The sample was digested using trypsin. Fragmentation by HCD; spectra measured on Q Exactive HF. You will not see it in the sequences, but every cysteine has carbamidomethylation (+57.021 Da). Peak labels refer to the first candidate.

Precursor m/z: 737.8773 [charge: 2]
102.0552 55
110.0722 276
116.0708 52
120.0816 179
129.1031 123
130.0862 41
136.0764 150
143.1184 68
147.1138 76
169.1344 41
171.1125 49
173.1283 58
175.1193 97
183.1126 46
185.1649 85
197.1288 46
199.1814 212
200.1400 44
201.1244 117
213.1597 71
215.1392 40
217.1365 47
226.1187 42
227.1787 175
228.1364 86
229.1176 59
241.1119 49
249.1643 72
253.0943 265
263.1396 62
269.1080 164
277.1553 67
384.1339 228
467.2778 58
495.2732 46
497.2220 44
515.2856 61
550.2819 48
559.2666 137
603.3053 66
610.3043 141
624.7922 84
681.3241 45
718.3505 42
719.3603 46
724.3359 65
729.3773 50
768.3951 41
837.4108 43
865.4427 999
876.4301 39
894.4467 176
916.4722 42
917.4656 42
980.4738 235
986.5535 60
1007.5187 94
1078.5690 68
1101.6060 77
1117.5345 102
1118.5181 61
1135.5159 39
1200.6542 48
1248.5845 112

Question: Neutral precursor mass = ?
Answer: The m/z less the proton mass (1.00728), all multiplied by 2, is 1473.740 Da.

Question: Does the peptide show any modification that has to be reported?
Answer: No, none.

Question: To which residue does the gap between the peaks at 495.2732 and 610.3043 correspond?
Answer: It works out to 115.0311, which fits aspartate (D) (residue mass 115.0269).

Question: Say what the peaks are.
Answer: 263.1396 is y2 +PF; 550.2819 is y4 +MR; 768.3951 is y6 +FA; 865.4427 is y7 +P; 980.4738 is y8 +D; 1117.5345 is y9 +H; 559.2666 is y9 2+; 1248.5845 is y10 +M; 624.7922 is y10 2+; 681.3241 is y11 2+ +I; 227.1787 is b2 +II; 495.2732 is b4 +MH; 610.3043 is b5 +D; 199.1814 is a2; 241.1119 is int MH-CO; 253.0943 is int HD; 269.1080 is int MH; 384.1339 is int MHD; 497.2220 is int IMHD; 603.3053 is int PFAMR; 110.0722 is Imm-H; 120.0816 is Imm-F

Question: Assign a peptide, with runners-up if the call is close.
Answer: {"IIMHDPFAMRPF": "99%"}

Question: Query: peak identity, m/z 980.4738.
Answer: Peak m/z 980.4738 -> y8: the last 8 residues (DPFAMRPF), charge 1+.

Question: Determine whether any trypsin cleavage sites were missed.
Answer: Zero missed sites.